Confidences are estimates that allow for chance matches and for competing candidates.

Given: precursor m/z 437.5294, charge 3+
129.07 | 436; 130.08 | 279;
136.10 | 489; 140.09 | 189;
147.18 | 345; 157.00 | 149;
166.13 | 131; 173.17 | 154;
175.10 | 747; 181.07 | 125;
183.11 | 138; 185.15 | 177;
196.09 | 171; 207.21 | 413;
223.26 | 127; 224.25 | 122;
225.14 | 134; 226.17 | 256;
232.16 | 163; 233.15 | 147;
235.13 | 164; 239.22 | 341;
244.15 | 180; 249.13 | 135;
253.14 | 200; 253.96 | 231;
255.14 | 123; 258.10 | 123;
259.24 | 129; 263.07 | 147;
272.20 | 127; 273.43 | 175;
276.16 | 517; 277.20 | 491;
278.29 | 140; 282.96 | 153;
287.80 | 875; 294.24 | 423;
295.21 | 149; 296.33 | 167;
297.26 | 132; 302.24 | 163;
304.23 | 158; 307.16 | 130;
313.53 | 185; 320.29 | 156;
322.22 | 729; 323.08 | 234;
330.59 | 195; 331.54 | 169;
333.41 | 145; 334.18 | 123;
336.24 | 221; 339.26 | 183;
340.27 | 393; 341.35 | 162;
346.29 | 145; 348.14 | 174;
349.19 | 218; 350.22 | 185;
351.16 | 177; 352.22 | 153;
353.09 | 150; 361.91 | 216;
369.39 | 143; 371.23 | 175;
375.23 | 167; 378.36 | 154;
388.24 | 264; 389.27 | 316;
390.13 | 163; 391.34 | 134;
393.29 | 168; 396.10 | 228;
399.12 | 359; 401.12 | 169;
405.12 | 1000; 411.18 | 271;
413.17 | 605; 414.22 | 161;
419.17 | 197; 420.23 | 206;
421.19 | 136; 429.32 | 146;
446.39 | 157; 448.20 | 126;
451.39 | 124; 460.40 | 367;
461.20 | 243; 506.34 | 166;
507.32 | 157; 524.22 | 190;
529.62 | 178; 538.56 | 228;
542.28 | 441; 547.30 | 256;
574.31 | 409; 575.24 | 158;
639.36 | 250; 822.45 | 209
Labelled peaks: 175.10 y1 | 276.16 y2 | 413.17 y3 | 207.21 y3²⁺ | 542.28 y4 | 639.36 y5 | 320.29 y5²⁺ | 294.24 b2 | 448.20 b4 | 253.14 b5²⁺ | 524.22 y4-H2O | 574.31 b6-H3PO4 | 287.80 b6-H3PO4²⁺ | 460.40 y9-H3PO4²⁺ or y8²⁺ | 405.12 prec-H3PO4³⁺ | 414.22 y3+i | 575.24 b6-H3PO4+i
Candidate: HRPGGS[+79.9663]PEHTR
Probability: 0.99
Modifications: phosphorylation on S6; Calculated mass: 1309.5677 Da; Share of listed intensity explained: 30%; Backbone bonds with an ion: 8 of 10; Protein: Coiled-coil domain-containing protein 85A (Ccdc85a, Q5SP85); Location: 315-325; Species: Mus musculus; Measured neutral mass: 1309.566 Da

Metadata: The sample originates from Mus musculus. What were the spectra measured on? Orbitrap Fusion Lumos. Fragments were measured at unit resolution, so match them within 0.5 m/z.